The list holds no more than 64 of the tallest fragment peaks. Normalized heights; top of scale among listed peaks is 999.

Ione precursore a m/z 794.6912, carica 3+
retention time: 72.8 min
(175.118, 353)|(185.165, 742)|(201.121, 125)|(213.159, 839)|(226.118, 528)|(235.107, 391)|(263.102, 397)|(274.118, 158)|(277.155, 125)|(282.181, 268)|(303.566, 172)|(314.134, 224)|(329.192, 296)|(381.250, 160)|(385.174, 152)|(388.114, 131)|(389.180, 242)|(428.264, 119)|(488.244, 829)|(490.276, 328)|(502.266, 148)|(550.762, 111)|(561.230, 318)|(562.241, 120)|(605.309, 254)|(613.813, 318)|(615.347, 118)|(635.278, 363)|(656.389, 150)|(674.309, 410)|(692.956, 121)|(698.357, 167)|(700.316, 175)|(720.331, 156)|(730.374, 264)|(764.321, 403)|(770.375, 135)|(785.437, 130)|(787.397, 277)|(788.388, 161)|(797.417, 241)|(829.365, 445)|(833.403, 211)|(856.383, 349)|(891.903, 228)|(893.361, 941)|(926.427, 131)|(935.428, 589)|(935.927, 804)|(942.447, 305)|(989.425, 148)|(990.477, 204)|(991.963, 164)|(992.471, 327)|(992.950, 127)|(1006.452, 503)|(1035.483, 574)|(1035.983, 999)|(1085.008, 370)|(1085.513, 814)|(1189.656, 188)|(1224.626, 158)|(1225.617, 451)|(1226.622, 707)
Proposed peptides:
  GDPQYLLDSNSWIEEM[Oxidation]PSER (secure, 99%)
Modifications: oxidation on M16 | Calculated monoisotopic mass: 2381.0482 Da | Matched intensity: 31% | Backbone bonds with an ion: 10 of 19 | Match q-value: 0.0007 | Neutral mass: 2381.052 Da | Residues the ladder does not order: G1-Q4, D8-W12, P17-E19
Peak annotations: y7+ = 893.361 | y4+ = 488.244 | y8+ = 1006.452 | y7-CH4SO+ = 829.365 | b6+ = 674.309 | y6+ = 764.321 | y5+ = 635.278 | y1+ = 175.118 | b5+ = 561.230 | y8-CH4SO+ = 942.447 | b7+ = 787.397 | int. PQYLLD = 730.374 | int. PQY = 389.180 | int. PSE = 314.134 | int. PQYL = 502.266 | y8-NH3+ = 989.425 | b7-NH3+ = 770.375 | y16++ = 992.950 | int. PQYLL = 615.347

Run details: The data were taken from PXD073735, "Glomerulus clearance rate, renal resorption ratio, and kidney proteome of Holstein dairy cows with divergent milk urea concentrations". The origin of the sample is Bos taurus. Sample details: strain: German Holstein; material: kidney cortex and medulla; medium: total mixed ration, 15% crude protein. Digest: trypsin. Instrument for these spectra: Q Exactive HF.